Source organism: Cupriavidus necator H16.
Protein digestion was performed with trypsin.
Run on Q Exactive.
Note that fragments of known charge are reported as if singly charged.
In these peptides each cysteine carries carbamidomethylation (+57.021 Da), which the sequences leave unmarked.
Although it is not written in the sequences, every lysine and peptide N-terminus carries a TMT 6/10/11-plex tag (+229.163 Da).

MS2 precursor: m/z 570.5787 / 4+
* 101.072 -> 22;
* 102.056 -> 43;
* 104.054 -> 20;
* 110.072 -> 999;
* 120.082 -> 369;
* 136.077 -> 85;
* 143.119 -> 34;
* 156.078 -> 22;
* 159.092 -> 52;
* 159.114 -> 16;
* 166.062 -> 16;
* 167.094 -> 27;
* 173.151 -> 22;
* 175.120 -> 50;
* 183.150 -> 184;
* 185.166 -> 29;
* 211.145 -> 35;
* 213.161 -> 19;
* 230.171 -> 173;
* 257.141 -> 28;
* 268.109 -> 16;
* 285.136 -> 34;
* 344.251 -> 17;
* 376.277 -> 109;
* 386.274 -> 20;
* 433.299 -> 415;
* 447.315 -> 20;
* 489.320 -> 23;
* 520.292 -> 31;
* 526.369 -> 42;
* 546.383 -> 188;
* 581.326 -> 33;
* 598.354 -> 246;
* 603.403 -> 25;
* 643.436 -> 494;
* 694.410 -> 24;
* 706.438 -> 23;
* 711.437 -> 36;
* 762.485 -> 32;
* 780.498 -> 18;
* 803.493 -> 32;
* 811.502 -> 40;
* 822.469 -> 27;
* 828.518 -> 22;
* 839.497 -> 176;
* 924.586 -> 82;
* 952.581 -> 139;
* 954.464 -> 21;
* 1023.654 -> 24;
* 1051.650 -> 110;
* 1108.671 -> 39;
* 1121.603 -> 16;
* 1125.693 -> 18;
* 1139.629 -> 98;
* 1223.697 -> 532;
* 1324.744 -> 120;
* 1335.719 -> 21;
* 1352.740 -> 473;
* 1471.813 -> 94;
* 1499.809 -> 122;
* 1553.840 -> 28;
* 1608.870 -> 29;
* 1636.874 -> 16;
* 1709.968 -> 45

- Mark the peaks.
  immonium Q 101.072 | immonium E 102.056 | immonium H 110.072 | immonium F 120.082 | internal PI-CO 183.150 | internal IV-CO 185.166 | internal PI 211.145 | internal IV 213.161 | intact tag 230.171 | internal FH-CO 257.141 | internal FH 285.136 | y1 376.277 | b1 386.274 | y2 433.299 | y7-NH3^2 520.292 | y3 546.383 | b3-NH3 581.326 | b3 598.354 | y4 643.436 | b4-NH3 694.410 | b4 711.437 | y5 780.498 | a5 811.502 | b5-NH3 822.469 | b5 839.497 | a6 924.586 | b6 952.581 | a7 1023.654 | b7 1051.650 | b8 1108.671 | b9 1223.697 | a10 1324.744 | b10-NH3 1335.719 | b10 1352.740 | a11 1471.813 | b11 1499.809 | a12 1608.870 | b12 1636.874

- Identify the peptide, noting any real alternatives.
  1. RPDIQIVGDEFHPIGK (confident)

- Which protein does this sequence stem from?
  ABC-type transporter, periplasmic component: HAAT family (H16_A1043, Q0KCT6), residues 203 to 218.

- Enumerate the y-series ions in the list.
  y1, y2, y3, y4 and y5.

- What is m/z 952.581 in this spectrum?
  Ion b6 is the peak at m/z 952.581: the first 6 residues (RPDIQI), charge 1+.